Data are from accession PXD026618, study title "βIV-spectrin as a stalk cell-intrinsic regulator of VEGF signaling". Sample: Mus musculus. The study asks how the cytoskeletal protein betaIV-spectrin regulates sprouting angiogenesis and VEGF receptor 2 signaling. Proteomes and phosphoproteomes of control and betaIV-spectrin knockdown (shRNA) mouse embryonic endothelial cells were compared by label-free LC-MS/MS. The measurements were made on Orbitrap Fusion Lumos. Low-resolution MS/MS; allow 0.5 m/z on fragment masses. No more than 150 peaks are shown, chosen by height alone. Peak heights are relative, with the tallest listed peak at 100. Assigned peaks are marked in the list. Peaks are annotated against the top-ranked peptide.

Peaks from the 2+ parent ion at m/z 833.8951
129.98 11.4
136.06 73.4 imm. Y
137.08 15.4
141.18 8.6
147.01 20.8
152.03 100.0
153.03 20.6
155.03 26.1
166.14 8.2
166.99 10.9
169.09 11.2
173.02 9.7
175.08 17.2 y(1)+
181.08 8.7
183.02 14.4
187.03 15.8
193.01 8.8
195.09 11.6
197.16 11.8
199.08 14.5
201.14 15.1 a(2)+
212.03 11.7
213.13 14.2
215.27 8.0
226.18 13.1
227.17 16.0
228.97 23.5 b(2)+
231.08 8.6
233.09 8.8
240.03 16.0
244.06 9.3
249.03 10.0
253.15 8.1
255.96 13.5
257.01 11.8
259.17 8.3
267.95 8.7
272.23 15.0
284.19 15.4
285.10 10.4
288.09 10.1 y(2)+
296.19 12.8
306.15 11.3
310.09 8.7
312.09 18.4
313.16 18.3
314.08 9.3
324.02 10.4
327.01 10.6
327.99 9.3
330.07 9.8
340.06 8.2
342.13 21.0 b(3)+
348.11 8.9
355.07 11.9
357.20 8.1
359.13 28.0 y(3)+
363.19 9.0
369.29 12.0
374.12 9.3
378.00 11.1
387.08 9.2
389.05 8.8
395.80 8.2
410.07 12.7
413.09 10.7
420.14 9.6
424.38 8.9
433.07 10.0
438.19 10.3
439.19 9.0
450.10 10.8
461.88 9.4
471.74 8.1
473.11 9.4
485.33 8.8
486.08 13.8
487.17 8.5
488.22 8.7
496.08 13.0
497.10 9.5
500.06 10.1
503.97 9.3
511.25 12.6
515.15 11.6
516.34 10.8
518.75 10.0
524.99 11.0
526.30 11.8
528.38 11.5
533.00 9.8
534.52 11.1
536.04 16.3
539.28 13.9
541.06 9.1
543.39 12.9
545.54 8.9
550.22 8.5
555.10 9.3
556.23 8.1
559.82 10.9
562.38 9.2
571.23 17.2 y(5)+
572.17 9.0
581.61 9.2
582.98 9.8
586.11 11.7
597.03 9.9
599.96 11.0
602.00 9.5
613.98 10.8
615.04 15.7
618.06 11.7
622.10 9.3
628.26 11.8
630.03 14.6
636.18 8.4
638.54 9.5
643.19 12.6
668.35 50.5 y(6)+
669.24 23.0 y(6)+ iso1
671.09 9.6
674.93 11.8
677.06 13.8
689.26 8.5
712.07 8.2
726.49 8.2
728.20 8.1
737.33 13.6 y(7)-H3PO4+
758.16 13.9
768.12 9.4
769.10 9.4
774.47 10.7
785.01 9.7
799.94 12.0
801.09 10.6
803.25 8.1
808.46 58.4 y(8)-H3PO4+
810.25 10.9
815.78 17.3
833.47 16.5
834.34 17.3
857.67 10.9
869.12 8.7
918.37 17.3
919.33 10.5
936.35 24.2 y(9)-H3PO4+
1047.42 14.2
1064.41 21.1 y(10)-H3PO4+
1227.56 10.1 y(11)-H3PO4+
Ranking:
1. IDLYQQAS(+79.97)PPDALR | 99%
PTMs: phosphorylation on S8
Elemental formula: C70H112N19O26P
Precursor mass error: -0.4 ppm
Protein: Protein PRRC2A (Prrc2a, Q7TSC1)
Location: 2107-2120
Species: Mus musculus